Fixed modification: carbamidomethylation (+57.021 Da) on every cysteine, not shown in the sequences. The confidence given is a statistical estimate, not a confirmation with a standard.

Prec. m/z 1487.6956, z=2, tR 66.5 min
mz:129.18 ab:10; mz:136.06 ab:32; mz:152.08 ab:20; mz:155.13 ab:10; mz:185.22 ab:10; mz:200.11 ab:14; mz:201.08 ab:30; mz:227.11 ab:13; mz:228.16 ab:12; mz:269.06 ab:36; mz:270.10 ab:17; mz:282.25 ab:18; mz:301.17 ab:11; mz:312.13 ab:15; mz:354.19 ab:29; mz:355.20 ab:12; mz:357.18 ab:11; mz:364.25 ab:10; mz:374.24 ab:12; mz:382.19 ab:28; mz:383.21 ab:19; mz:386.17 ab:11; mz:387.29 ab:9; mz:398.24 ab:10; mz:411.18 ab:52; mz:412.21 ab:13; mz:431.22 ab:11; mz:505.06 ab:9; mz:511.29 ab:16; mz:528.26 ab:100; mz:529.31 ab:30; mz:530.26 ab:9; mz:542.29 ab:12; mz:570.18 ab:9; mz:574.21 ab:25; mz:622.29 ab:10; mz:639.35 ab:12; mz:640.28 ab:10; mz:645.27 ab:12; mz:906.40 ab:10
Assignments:
* 374.24 = y3 +NIK
* 431.22 = y4 +G
* 528.26 = y5 +P
* 282.25 = b3 +[-17.0265]-QVA
* 411.18 = b4 +E
* 574.21 = b5 +Y
* 645.27 = b6 +A
* 129.18 = y1-H2O
* 357.18 = y3-NH3
* 511.29 = y5-NH3
* 639.35 = y6-NH3
* 136.06 = Y immonium
* 412.21 = b4 13C
* 529.31 = y5 13C
Suggested sequence: [-17.0265]-QVAEYADGIGPDYHM[+15.9949]LIEETSQPGNIK (prob. 90%)
Molecular formula: C130H196N32O46S; Mass error: +2.2 ppm; Share of listed intensity explained: 48%; Bond coverage: 7 of 26; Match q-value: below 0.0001

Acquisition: The biological source of the sample is Escherichia coli. Protease: trypsin. Acquisition details: instrument Orbitrap Fusion Lumos, fragmentation HCD. Fragments were measured at unit resolution, so match them within 0.5 m/z.